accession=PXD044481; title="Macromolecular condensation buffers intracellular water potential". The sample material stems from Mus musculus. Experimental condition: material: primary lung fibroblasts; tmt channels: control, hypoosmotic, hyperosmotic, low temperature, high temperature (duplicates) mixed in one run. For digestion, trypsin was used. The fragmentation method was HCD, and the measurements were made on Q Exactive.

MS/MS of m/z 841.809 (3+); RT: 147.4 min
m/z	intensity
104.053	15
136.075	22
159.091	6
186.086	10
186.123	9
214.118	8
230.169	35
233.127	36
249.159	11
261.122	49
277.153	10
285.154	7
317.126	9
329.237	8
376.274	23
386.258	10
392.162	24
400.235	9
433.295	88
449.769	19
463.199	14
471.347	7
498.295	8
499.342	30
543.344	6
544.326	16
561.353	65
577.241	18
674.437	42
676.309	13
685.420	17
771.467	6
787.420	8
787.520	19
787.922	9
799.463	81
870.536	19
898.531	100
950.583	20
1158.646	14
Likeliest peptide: [+229.1629]-VGIWNVPYMANVYLIQGK[+229.1629] [99%]
PTMs: a TMT 6/10/11-plex tag on the N-terminus and a TMT 6/10/11-plex tag on K18
Calculated monoisotopic mass: 2522.4125 Da
Cleavages seen: 13 of 17
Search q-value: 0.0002
From protein: Procollagen-lysine,2-oxoglutarate 5-dioxygenase 2 (Plod2, Q9R0B9)
Residues: 453-470
Precursor neutral mass: 2522.405 Da
Ions assigned: b6 = 898.531, y2 = 433.295, b5 = 799.463, y3 = 561.353, int PY = 261.122, y4 = 674.437, int PY-CO = 233.127, cleaved tag = 230.169, b3 = 499.342, int PYM = 392.162, y1 = 376.274, Y immonium = 136.075, y6 = 950.583, a6 = 870.536, y5 = 787.520, int PYMAN = 577.241, b4 = 685.420, y3-NH3 = 544.326, M immonium = 104.053, b8 = 1158.646, int PYMA = 463.199, int PYMANV = 676.309, int YL-CO = 249.159, b2 = 386.258, int AN = 186.086, int YL = 277.153, int MAN = 317.126, int NV-CO = 186.123, int NV = 214.118, b1 = 329.237, a3 = 471.347, int ANV = 285.154, y3-H2O = 543.344, a5 = 771.467, W immonium = 159.091